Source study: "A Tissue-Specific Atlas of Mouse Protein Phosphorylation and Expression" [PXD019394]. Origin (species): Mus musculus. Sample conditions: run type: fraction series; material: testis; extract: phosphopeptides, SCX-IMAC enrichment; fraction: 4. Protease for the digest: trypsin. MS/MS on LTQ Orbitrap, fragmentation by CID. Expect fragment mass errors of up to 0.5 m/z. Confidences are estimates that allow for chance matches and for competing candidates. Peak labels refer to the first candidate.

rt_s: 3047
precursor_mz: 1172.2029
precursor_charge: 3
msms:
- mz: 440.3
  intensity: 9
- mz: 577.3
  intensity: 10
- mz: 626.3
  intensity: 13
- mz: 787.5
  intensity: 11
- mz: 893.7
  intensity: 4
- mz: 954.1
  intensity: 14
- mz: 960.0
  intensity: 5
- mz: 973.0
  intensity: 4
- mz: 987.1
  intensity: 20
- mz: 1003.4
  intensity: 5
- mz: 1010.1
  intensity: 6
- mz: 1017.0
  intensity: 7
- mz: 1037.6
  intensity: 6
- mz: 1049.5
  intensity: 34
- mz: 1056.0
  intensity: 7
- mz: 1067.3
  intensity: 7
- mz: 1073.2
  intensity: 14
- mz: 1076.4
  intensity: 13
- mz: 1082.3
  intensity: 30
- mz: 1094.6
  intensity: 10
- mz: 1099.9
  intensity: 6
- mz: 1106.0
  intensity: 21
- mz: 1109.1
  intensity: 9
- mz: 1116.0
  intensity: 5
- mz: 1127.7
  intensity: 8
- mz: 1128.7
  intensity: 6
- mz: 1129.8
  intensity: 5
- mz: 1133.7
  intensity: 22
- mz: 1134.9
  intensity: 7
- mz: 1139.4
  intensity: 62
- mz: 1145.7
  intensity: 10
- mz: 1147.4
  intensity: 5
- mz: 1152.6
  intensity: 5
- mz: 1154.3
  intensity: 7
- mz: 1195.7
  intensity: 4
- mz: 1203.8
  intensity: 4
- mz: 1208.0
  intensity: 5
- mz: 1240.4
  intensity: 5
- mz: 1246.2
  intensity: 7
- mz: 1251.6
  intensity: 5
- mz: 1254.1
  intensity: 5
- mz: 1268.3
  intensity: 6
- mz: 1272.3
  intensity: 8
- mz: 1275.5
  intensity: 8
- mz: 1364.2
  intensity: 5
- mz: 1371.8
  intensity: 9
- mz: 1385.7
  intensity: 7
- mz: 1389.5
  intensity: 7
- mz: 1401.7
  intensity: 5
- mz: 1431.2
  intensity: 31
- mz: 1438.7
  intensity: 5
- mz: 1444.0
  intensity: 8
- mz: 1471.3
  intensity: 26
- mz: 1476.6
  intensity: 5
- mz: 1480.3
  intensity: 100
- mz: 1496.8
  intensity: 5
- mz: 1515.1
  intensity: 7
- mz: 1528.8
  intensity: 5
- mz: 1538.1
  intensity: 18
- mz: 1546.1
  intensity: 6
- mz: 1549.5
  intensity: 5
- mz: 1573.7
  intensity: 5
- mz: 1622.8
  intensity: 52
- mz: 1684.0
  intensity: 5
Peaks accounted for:
440.3  y(4)
577.3  y(5)
626.3  y(11)++
787.5  y(7)
987.1  y(26)+++
1067.3  y(9)
1082.3  y(29)+++
1094.6  y(19)-H2O++ or b(11)-NH3
1106.0  y(30)+++
1139.4  precursor-H3PO4+++
1246.2  y(22)++
1251.6  y(11)
1254.1  y(23)-H3PO4++
1272.3  b(24)-H2O++
1364.2  b(26)-H3PO4++
1401.7  y(12)-NH3
1431.2  y(26)-H3PO4++ or y(25)++
1471.3  y(26)-H2O++
1480.3  y(26)++
1538.1  b(28)++ or b(29)-H3PO4++
1622.8  y(29)++
Possible sequences:
1) AQAPTSPPC[+57.0215]NSTPSSLLLNC[+57.0215]S[+79.9663]PSLS[+79.9663]PLHPAPR 35%
2) AQAPTSPPC[+57.0215]NST[+79.9663]PSSLLLNC[+57.0215]SPSLS[+79.9663]PLHPAPR 20%
3) AQAPTSPPC[+57.0215]NS[+79.9663]TPSSLLLNC[+57.0215]SPSLS[+79.9663]PLHPAPR 10%
4) AQAPTSPPC[+57.0215]NSTPS[+79.9663]SLLLNC[+57.0215]SPSLS[+79.9663]PLHPAPR 5%
These differ only in where the modification sits.
Neutral mass: 3513.587 Da